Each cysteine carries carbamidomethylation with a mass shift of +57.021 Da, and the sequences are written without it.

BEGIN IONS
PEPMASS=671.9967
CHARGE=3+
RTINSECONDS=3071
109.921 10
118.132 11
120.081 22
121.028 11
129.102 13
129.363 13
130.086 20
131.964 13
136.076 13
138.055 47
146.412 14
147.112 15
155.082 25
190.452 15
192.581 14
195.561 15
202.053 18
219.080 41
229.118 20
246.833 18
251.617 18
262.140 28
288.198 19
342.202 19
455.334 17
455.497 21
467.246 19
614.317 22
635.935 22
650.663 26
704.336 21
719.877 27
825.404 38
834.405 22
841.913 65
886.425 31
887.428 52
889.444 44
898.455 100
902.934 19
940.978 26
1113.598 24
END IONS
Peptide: unassigned
Measured neutral mass: 2012.968 Da

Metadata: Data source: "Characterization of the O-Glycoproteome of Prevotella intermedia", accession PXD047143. Sample species: Prevotella intermedia ATCC 25611 = DSM 20706. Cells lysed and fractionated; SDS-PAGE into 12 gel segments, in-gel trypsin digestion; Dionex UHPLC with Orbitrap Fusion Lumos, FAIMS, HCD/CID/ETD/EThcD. Experimental condition: strain: ATCC 25611. The protein sample was treated with trypsin for digestion. Tandem mass spectra were obtained on Orbitrap Fusion Lumos.